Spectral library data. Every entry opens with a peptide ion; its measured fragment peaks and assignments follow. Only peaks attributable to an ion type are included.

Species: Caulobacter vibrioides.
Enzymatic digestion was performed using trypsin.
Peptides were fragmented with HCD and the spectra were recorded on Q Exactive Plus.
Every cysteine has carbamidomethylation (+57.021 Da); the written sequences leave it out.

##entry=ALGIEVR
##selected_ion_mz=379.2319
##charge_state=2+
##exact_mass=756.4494
|mass|RA|label|
|---:|---:|---:|
|72.082|14|Imm-V|
|86.097|1000|Imm-L/I|
|143.118|58|internal LG-CO|
|157.133|730|a2|
|158.093|32|y1-NH3|
|171.113|47|internal LG|
|175.119|117|y1|
|185.128|155|b2|
|242.149|32|b3|
|257.160|42|y2-NH3|
|274.187|179|y2|
|300.154|34|internal GIE|
|386.203|11|y3-NH3|
|403.229|81|y3|
|516.315|40|y4|
|556.310|12|y5-NH3|
|573.335|583|y5|
|686.419|16|y6|
END
Confidence: 0.99

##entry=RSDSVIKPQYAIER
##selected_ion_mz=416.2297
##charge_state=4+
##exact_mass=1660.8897
|mass|RA|label|
|---:|---:|---:|
|136.076|1000|Imm-Y|
|175.119|407|y1|
|226.119|171|internal PQ|
|242.185|73|internal IK|
|287.135|43|y2-NH3|
|304.161|168|y2|
|359.168|289|b3|
|428.189|112|b4-H2O|
|438.729|166|y7++|
|446.200|530|b4|
|488.283|213|y4|
|497.770|118|b9-NH3++|
|502.779|87|y8++|
|559.317|43|y9++|
|630.361|43|a6|
|651.347|121|y5|
|658.352|168|b6|
|779.412|74|y6|
|786.449|42|b7|
|876.459|348|y7|
END
Confidence: 0.99